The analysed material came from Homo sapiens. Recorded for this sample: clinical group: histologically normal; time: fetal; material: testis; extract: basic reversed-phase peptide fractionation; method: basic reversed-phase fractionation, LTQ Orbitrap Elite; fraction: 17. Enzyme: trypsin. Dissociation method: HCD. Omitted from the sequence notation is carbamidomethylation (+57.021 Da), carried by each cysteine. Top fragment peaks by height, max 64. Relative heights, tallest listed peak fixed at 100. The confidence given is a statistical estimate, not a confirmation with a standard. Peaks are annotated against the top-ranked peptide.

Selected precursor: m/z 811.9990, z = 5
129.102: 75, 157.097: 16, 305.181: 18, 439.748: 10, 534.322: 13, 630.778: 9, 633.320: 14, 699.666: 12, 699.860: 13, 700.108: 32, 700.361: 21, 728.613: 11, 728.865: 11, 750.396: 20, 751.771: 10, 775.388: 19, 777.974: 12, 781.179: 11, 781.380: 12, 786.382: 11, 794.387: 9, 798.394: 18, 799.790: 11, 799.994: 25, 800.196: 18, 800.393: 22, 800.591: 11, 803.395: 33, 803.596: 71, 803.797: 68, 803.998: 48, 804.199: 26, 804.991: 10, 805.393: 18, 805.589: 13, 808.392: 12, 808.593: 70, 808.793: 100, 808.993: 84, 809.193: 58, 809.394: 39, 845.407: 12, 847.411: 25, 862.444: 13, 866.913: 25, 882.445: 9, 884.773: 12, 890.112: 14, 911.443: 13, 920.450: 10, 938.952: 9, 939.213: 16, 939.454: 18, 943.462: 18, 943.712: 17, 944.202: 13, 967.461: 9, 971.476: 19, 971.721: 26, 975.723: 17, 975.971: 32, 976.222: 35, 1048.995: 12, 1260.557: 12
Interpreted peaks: {"305.18": "y3 +GTK", "534.32": "y5 +TK", "750.40": "y7 +TD", "439.75": "y8^2 +K", "633.32": "y12^2", "798.39": "y15^2 +SKD", "862.44": "y16^2 +K", "1049.00": "y19^2 +EED", "699.67": "y19^3", "775.39": "y21^3 +VK", "847.41": "y23^3 +TD", "890.11": "y24^3 +K", "157.10": "b1 +[+43.0058]-I", "1260.56": "b10", "630.78": "b10^2", "809.39": "b13^2 +KKT", "866.91": "b14^2 +D", "911.44": "y17-NH3^2", "975.97": "y18-NH3^2", "800.39": "b13-H2O^2", "129.10": "a1", "808.39": "prec-H2O^5", "808.59": "prec-NH3^5", "808.79": "prec-NH3^5 M+1", "808.99": "prec-NH3^5 M+2", "809.19": "prec-NH3^5 M+3"}
Best match: [+43.0058]-IEEDKKETEDKKTDVKEEDKSKDNSGEKTDTKGTK
Conf.: 0.90
Chemical formula: C165H279N47O71; Mass error: -2.0 ppm; Explained intensity: 50%; Source protein: Histone deacetylase 2 (HDAC2, Q92769); Position in protein: 447-481; Neutral mass: 4054.959 Da